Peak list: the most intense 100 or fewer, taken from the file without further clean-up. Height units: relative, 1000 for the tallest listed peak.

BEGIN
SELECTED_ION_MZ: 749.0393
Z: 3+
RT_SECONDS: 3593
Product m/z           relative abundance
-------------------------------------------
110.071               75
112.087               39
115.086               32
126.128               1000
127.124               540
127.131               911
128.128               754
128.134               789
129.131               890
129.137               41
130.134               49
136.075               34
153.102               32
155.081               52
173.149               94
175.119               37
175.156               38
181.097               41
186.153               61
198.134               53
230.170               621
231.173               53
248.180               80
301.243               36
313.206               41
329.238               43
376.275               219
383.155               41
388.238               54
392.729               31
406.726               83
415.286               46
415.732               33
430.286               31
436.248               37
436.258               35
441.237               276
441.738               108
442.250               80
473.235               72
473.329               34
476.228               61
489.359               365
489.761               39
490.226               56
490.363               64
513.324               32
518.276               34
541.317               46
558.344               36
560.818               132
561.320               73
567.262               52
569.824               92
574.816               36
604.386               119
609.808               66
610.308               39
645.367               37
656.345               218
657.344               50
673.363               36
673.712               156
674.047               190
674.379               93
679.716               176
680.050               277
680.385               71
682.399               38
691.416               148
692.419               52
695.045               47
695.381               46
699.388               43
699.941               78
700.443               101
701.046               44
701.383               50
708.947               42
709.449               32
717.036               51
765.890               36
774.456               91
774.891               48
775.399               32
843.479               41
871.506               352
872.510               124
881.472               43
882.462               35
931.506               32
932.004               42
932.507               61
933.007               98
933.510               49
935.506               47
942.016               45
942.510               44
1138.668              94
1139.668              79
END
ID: (tmt)-M(ox)EVDRS(ph)PGLPM(ox)SDLK(tmt)
Reliability: 0.90
Monoisotopic mass: 2244.0937 Da | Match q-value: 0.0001 | Observed mass: 2244.096 Da
Ion assignments: reporter ion at 126.128, reporter ion at 127.131, reporter ion at 129.131, reporter ion at 128.134, reporter ion at 128.128, cleaved tag at 230.170, reporter ion at 127.124, y2 at 489.359, y6-CH4SO at 871.506, y1 at 376.275, b4-CH4SO at 656.345, y4 at 691.416, y6-CH4SO M+1 at 872.510, y3 at 604.386, y9-CH4SO at 1138.668, y5-CH4SO at 774.456, b2-CH4SO at 442.250, y9-CH4SO M+1 at 1139.668, b6-H3PO4 2+ at 473.235, y2 M+1 at 490.363, cleaved tag M+1 at 231.173, y4 M+1 at 692.419, b4-CH4SO M+1 at 657.344, reporter ion at 130.134, y6 at 935.506, b3-CH4SO at 541.317, reporter ion at 129.137, imm. R-NH3 at 112.087

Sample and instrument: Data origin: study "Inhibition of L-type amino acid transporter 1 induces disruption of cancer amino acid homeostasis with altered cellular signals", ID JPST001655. Species sampled: Homo sapiens. Sample conditions: material: biliary tract cancer cells; strain: KKU-100; time: 15 min; extract: Fe(III)-IMAC phosphopeptide enrichment. For digestion, trypsin was used. What were the spectra measured on? Q Exactive.